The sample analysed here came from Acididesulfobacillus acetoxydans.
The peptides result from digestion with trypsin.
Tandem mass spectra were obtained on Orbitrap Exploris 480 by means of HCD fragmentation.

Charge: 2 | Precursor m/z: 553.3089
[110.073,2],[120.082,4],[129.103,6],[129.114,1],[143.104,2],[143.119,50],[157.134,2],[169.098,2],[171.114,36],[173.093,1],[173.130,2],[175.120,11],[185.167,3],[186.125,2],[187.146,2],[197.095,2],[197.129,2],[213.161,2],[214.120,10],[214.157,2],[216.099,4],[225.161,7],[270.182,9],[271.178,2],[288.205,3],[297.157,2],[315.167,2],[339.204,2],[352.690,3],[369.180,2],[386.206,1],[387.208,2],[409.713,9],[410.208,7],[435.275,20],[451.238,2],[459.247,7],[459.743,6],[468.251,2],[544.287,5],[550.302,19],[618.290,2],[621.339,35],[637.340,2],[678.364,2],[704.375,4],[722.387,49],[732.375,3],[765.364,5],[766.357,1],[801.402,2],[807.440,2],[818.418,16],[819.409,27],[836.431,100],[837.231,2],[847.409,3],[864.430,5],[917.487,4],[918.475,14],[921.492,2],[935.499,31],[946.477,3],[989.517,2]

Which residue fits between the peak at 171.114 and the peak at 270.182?
Taking the difference yields 99.068, in agreement with valine (V), residue mass 99.068.

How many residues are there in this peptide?
It has 10 residues.

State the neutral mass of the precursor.
It is 1104.603 Da, since (m/z − 1.00728) × 2 gives that value.

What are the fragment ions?
y7 836.431
a2 143.119
y6 722.387
b2 171.114
y5 621.339
y8 935.499
y7-NH3 819.409
y3 435.275
y4 550.302
y8-NH3 918.475
y1 175.120
internal VN 214.120
y7-H2O++ 409.713
b3 270.182
y8-H2O++ 459.247
y7-NH3++ 410.208
y8-NH3++ 459.743
internal NT 216.099
immonium F 120.082
y6-H2O 704.375
y8-H2O 917.487
y2 288.205
internal LV-CO 185.167
y6-H2O++ 352.690
internal VN-CO 186.125
internal LV 213.161
internal VNT 315.167
internal VNT-H2O 297.157
y2-NH3 271.178
y8++ 468.251
internal VNTA 386.206
internal TA 173.093
immonium R 129.114

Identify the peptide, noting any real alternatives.
GLVNTADFLR, 99%

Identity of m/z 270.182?
m/z 270.182 corresponds to b3, i.e. the first 3 residues (GLV), charge 1+.